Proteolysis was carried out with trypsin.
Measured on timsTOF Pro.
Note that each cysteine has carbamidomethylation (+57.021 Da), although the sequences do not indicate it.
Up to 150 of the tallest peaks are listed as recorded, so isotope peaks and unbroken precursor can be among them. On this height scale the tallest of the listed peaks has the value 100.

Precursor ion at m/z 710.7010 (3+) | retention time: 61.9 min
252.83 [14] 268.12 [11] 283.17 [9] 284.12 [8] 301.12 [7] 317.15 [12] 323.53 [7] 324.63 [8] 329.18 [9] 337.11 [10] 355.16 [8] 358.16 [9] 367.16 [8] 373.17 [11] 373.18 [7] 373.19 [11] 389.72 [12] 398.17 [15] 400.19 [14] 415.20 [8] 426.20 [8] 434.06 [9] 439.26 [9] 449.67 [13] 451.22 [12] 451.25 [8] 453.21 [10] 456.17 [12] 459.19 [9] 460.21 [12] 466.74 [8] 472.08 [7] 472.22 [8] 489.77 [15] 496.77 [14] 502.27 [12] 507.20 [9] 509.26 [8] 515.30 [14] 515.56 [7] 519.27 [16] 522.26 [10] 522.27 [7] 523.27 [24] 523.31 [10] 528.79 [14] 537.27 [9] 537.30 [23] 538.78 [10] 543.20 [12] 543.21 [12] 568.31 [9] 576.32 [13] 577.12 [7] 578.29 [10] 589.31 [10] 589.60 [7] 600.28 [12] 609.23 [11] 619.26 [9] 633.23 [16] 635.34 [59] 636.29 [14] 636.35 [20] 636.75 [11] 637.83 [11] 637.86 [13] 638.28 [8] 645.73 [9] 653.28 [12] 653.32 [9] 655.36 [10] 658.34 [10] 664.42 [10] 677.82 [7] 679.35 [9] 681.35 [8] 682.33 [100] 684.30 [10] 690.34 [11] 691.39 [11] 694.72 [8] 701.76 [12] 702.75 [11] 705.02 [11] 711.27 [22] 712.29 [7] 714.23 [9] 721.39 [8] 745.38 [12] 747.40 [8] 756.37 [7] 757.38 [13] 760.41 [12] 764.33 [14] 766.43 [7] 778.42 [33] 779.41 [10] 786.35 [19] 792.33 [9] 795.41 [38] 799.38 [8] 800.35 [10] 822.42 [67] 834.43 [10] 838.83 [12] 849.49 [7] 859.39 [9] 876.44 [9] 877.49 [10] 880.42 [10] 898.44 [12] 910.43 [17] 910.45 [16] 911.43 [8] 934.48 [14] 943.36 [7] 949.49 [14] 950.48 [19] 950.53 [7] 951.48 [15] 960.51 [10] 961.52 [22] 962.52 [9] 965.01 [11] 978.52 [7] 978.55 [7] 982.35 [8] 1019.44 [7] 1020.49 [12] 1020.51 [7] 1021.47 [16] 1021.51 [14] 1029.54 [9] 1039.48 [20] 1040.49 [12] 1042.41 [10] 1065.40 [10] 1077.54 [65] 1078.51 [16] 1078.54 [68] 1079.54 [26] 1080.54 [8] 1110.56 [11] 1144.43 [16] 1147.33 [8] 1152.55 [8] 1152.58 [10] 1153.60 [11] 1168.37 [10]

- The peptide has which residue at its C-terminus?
  Lysine (K).

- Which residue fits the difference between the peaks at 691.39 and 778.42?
  The gap equals 87.03 and corresponds to serine (S), which has a residue mass of 87.03.

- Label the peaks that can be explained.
  519.27 y5, 682.33 y6, 795.41 y7, 910.45 y8, 1039.48 y9, 1152.58 y10, 578.29 b5, 691.39 b6, 778.42 b7, 877.49 b8, 978.52 b9, 489.77 b9 2+, 1021.47 y9-H2O, 950.48 y17-NH3 2+, 760.41 b7-H2O, 960.51 b9-H2O, 961.52 b9-NH3, 537.30 b10-H2O 2+, 849.49 a8, 950.53 a9, 705.02 precursor-NH3 3+, 358.16 LED internal, 373.17 N[Deamidated]GVT internal, 962.52 b9-NH3 iso1, 1040.49 y9 iso1

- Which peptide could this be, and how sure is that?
  NVVHQLSVTLEDLYN[Deamidated]GVTK
P(correct): 95%

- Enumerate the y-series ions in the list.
  y5, y6, y7, y8, y9 and y10.

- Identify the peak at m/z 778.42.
  m/z 778.42: b7, the first 7 residues (NVVHQLS), charge 1+.

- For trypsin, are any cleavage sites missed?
  Missed sites: 0.

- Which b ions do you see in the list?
  b5, b6, b7, b8 and b9.